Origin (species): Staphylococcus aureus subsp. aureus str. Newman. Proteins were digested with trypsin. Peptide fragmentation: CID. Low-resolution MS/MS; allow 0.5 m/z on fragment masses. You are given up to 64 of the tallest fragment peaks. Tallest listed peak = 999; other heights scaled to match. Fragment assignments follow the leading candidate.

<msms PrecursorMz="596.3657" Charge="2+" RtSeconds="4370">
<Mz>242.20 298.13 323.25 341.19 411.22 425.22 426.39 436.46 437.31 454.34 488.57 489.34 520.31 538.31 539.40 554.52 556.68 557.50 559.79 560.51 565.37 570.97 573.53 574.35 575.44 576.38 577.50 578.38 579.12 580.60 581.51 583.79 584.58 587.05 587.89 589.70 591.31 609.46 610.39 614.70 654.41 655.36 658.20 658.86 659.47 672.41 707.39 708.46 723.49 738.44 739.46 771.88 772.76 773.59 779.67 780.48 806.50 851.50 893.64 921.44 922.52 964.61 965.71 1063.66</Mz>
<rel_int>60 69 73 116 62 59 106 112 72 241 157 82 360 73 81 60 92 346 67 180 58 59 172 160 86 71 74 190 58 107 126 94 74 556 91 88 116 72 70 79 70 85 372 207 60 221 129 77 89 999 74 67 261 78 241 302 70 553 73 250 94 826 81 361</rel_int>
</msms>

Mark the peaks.
520.31 -> y(4); 591.31 -> y(5); 738.44 -> y(6); 851.50 -> y(7); 964.61 -> y(8); 1063.66 -> y(9); 341.19 -> b(3); 454.34 -> b(4); 672.41 -> b(6); 323.25 -> b(3)-H2O; 654.41 -> b(6)-H2O; 655.36 -> b(6)-NH3; 426.39 -> a(4) or y(7)++; 587.05 -> prec-H2O++; 739.46 -> y(6) isotope; 965.71 -> y(8) isotope

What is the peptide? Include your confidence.
KVILFAPTFR (very strong)

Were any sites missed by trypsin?
After K1; 1 in total.